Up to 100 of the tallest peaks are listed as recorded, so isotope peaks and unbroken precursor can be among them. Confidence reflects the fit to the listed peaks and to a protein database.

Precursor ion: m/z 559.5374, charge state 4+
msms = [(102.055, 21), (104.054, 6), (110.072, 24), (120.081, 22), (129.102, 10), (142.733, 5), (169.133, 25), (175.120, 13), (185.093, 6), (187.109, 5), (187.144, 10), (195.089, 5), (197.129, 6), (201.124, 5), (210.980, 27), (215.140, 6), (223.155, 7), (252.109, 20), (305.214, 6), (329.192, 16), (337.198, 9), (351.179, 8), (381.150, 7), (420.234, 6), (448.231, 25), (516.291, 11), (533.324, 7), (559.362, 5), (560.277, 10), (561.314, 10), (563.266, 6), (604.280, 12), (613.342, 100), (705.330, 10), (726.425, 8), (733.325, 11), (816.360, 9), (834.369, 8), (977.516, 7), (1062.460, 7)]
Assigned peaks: y6 at 613.342 | int(PVGGH) at 448.231 | int(PV-CO) at 169.133 | Imm-H at 110.072 | Imm-F at 120.081 | Imm-E at 102.055 | int(GGH) at 252.109 | y1 at 175.120 | b5 at 604.280 | b6 at 733.325 | y5 at 516.291 | a6 at 705.330 | int(TL-CO) at 187.144 | int(PVGGHI) at 561.314 | b7-H2O at 816.360 | b7 at 834.369 | y7 at 726.425 | int(VGGH) at 351.179 | y10 at 977.516 | int(TL) at 215.140 | int(PV) at 197.129 | int(GH) at 195.089
Peptide: FRGENETLDPVGGHIPGAVNR
Certainty: 0.90
PTMs: none | Mass error: +0.6 ppm | Cleavages seen: 8 of 20 | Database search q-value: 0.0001 | Source protein: Sulfurtransferase (sseA, Q0K855) | Protein positions: 183-203 | Residues the ladder does not order: F1-N5, L8-V11, G12-H14, G17-N20

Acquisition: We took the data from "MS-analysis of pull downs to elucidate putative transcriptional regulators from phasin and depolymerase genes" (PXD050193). Material from Cupriavidus necator H16 was analysed. The sample: strain: Re2058/pCB113 (derived from H16); material: promoter pull-down eluate from crude protein extract; medium: mineral salts medium with canola oil and urea; treatment: promoter DNA pull-down. The peptides come from proteins digested with trypsin. Recorded on Q Exactive HF. Charge deconvolution was applied to those fragments whose charge was readable.